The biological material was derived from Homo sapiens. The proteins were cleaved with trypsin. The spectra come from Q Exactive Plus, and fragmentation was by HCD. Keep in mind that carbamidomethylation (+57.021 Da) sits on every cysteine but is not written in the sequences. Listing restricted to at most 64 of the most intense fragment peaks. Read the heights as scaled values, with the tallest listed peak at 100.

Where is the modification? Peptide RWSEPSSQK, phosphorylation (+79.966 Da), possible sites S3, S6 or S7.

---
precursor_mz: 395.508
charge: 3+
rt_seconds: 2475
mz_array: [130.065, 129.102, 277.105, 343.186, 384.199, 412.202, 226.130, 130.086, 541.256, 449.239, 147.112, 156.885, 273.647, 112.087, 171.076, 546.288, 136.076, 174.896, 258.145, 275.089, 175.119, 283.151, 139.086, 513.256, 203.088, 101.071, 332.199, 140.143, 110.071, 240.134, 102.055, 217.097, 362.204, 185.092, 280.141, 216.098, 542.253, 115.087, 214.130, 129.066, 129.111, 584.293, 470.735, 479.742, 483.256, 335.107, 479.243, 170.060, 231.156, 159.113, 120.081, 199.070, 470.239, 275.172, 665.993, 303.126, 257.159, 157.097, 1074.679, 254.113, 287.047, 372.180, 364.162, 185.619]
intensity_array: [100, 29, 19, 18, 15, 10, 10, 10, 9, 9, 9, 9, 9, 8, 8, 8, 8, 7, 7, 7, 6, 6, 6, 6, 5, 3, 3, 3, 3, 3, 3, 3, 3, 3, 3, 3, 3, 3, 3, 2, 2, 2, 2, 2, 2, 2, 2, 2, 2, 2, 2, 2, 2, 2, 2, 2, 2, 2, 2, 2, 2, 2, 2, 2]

So it is S3: RWS(ph)EPSSQK. Judged by y5 2+ at 273.647, y4 at 449.239 and y5 at 546.288, the fit is to S3 and not to S6. S3 accounts for y5 2+ at 273.647, y4 at 449.239 and y5 at 546.288, which S7 cannot do.

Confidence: 0.99
Assigned peaks:
* 147.11 = y1
* 275.17 = y2
* 362.20 = y3
* 449.24 = y4
* 546.29 = y5
* 273.65 = y5 2+
* 343.19 = b2
* 129.10 = y1-H2O
* 130.09 = y1-NH3
* 257.16 = y2-H2O
* 258.15 = y2-NH3
* 541.26 = b4-H3PO4
* 129.11 = a1
* 101.07 = imm. Q
* 102.06 = imm. E
* 112.09 = imm. R-NH3